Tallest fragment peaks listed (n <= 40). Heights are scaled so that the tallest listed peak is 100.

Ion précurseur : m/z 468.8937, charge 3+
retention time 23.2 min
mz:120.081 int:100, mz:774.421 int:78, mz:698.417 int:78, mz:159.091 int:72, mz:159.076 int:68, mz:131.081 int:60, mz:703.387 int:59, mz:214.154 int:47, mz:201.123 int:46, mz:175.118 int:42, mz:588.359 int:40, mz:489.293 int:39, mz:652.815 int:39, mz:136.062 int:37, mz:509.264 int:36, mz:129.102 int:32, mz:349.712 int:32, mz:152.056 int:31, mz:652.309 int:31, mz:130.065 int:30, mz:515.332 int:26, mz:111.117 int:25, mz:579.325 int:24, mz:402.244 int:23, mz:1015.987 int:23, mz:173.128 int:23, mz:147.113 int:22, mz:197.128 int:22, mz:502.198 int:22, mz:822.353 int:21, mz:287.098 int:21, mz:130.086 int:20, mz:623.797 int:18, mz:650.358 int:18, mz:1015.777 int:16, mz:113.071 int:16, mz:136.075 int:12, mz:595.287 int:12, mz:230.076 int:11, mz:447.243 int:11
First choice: TGGGDGWADVWRK
Match probability: 0.99
Elemental formula: C62H89N19O19
Explained intensity: 48%
Backbone bonds with an ion: 9 of 12
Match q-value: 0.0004
Organism: Caulobacter vibrioides
Precursor neutral mass: 1403.659 Da
Residues whose order the peaks leave open: G4-D5, G6-W7, W11-R12
Labelled peaks: 147.113: y1 | 489.293: y3 | 588.359: y4 | 703.387: y5 | 774.421: y6 | 509.264: y8^2 | 595.287: y10^2 | 623.797: y11^2 | 652.309: y12^2 | 159.076: b2 | 129.102: y1-H2O | 130.086: y1-NH3 | 131.081: a2 | 230.076: int. GGD | 287.098: int. GGGD | 159.091: Imm-W | 652.815: y12^2 M+1

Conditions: Biological source: Caulobacter vibrioides NA1000. Proteins were proteolysed with trypsin. The mass spectrometer used was Q Exactive, with HCD as the fragmentation method.